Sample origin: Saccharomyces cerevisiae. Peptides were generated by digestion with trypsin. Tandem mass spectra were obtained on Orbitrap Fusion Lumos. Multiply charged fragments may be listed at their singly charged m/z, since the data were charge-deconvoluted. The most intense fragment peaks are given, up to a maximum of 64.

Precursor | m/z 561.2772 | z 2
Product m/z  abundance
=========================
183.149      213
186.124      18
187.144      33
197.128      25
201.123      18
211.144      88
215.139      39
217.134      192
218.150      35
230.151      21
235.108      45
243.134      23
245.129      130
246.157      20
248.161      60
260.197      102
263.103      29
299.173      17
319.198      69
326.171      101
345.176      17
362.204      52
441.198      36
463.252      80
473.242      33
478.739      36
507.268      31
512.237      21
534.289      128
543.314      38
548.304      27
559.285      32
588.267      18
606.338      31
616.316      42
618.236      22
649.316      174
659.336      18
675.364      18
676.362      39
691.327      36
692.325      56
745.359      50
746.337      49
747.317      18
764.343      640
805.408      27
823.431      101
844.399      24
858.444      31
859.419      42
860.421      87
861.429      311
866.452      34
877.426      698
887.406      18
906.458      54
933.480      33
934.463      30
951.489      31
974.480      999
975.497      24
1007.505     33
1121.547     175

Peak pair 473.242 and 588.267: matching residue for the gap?
Observed 115.025, residue mass 115.027, matched to aspartate (D).

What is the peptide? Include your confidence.
FPLDDATNTK
Estimated probability: 99%

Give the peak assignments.
183.149 is internal PL-CO, 211.144 is internal PL, 217.134 is a2, 230.151 is y2-H2O, 245.129 is b2, 248.161 is y2, 326.171 is internal PLD, 345.176 is y3-NH3, 362.204 is y3, 441.198 is internal PLDD, 463.252 is y4, 473.242 is b4, 478.739 is y9-H2O++, 512.237 is internal PLDDA, 534.289 is y5, 588.267 is b5, 649.316 is y6, 746.337 is y7-H2O, 747.317 is y7-NH3, 764.343 is y7, 859.419 is y8-H2O, 877.426 is y8, 974.480 is y9, 1121.547 is precursor

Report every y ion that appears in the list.
y2, y3, y4, y5, y6, y7, y8 and y9.

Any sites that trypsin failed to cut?
There are none.